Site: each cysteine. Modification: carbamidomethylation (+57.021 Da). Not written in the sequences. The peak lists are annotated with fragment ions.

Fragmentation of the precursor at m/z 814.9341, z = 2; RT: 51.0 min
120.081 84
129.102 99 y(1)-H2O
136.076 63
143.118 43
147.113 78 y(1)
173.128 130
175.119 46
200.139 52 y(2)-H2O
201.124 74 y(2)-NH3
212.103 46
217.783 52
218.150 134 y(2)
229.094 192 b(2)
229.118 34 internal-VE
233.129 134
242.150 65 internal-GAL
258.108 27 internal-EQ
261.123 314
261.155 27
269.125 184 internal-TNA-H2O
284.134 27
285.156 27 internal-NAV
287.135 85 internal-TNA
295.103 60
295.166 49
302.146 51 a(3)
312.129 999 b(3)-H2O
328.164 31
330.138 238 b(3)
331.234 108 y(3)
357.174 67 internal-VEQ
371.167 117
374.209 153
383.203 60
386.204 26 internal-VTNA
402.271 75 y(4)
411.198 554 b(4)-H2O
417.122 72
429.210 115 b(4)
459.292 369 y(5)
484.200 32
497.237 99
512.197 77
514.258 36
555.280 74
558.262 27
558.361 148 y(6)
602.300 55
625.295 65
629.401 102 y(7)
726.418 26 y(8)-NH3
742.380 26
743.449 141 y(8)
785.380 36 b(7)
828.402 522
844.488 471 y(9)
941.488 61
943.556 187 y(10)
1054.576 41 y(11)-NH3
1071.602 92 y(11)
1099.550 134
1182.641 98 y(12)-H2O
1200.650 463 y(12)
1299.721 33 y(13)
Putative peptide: (+43.01)-GQTVEQVTNAVGALAK, 85%
Precursor error: +0.4 ppm
Share of listed intensity explained: 67%
Bond coverage: 14 of 15
From protein: Myosin-2 (Myh2, G3UW82)
Observed mass: 1627.854 Da

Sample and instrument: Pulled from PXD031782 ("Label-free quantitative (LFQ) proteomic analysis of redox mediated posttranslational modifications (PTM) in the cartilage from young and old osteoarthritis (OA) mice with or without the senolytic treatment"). The sample under study is from Mus musculus. Sample conditions: strain: C57BL/6; material: knee joint cartilage; health: osteoarthritis (anterior cruciate ligament transection). The peptides come from proteins digested with trypsin. Acquisition was done on Q Exactive HF.